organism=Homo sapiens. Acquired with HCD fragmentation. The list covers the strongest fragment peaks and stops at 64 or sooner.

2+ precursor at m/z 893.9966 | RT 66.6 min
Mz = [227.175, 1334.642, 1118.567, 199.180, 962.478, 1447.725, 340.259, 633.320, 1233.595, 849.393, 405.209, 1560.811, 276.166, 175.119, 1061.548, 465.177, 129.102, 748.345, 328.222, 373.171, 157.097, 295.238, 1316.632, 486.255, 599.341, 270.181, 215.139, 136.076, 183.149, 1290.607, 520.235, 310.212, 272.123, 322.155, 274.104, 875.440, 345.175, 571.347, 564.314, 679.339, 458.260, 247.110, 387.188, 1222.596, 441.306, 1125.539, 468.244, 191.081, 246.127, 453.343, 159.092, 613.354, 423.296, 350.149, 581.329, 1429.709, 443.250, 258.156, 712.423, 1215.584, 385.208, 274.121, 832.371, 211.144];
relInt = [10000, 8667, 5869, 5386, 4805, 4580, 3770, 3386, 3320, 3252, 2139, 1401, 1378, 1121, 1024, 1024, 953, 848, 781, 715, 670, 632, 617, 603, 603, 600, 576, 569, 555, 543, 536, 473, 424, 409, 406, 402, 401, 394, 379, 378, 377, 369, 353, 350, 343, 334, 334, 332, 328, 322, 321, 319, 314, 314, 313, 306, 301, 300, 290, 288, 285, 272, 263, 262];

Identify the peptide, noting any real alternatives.
LLIITDGVITDLDETR
Estimated confidence: near certain, 99%

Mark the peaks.
227.175: b2, 1334.642: y12, 1118.567: y10, 199.180: a2, 962.478: y8, 1447.725: y13, 340.259: b3, 633.320: y5, 1233.595: y11, 849.393: y7, 405.209: y3, 1560.811: y14, 276.166: y2, 175.119: y1, 1061.548: y9, 129.102: int. GV-CO, 748.345: y6, 328.222: int. IIT, 373.171: int. TDGV, 157.097: int. GV, 1316.632: y12-H2O, 270.181: int. GVI, 215.139: int. IT, 520.235: y4, 310.212: int. IIT-H2O, 272.123: int. DGV, 274.104: int. TDG, 387.188: int. ITDG, 441.306: int. LIIT, 453.343: b4, 1429.709: y13-H2O, 443.250: int. IITD, 258.156: y2-H2O, 1215.584: y11-H2O, 385.208: int. DGVI, 832.371: y7-NH3

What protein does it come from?
Copine-3 (CPNE3, O75131), residues 423 to 438.